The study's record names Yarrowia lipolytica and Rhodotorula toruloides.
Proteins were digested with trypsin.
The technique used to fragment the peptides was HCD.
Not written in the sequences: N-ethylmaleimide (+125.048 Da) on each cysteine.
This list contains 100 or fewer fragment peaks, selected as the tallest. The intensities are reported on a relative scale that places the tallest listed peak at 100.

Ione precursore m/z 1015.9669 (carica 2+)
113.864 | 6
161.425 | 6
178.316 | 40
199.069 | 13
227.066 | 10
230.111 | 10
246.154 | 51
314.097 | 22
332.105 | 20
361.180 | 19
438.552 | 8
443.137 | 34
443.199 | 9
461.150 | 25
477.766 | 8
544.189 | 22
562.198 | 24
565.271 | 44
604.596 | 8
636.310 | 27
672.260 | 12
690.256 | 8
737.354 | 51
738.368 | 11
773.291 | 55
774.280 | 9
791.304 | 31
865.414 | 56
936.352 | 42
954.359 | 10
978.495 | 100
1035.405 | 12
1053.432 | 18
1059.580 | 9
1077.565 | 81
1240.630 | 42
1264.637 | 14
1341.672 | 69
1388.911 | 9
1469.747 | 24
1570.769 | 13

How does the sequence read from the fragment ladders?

The precursor ion (m/z 1015.9669, charge 2+) has a neutral mass of 2029.919 Da.

Start at 19.018 (water plus a proton) and follow the y series from the C-terminus:
y2 246.154: +227.136 = a gap that may be A + R, or L/I + N, or Q + V (this step gives no order)
y3 361.180: +115.026 = D
y5 565.271: +204.091 = a gap that may be F + G (this step gives no order)
y6 636.310: +71.039 = A
y7 737.354: +101.044 = T
y8 865.414: +128.060 = Q
y9 978.495: +113.081 = L/I
y10 1077.565: +99.070 = V
y11 1240.630: +163.065 = Y
y12 1341.672: +101.042 = T
y13 1469.747: +128.075 = Q
MH+ - last y ion: 561.18 = a gap of unknown composition

b-ion series, N-terminus onward, starting at 1.007 (a proton):
b? 332.105: +331.098 = a gap of unknown composition
b? 461.150: +129.045 = E
b? 562.198: +101.048 = T
b? 690.256: +128.058 = Q
b? 791.304: +101.048 = T
b? 954.359: +163.055 = Y
b? 1053.432: +99.073 = V

Partial sequence: [gap 331.098]ETQTYVLQTA[gap 204.091]D[gap 227.136]. Any L could be I.

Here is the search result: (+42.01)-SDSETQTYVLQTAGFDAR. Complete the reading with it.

331.098: (+42.01)-SDS, 331.102 by calculation
204.091: GF, 204.090 by calculation
227.136: AR, 227.138 by calculation
Peptide mass: 2029.923 Da (calculated).

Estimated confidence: 99%
Marked peaks: b2-H2O (227.07); int. TQ (230.11); y2 (246.15); b3-H2O (314.10); b3 (332.11); y3 (361.18); b4-H2O (443.14); b4 (461.15); b5-H2O (544.19); b5 (562.20); y5 (565.27); y6 (636.31); b6 (690.26); y7 (737.35); b7-H2O (773.29); b7-NH3 (774.28); b7 (791.30); y8 (865.41); b8-H2O (936.35); b8 (954.36); y9 (978.50); b9 (1053.43); y10 (1077.57); y11 (1240.63); y12 (1341.67); y13 (1469.75); y14 (1570.77)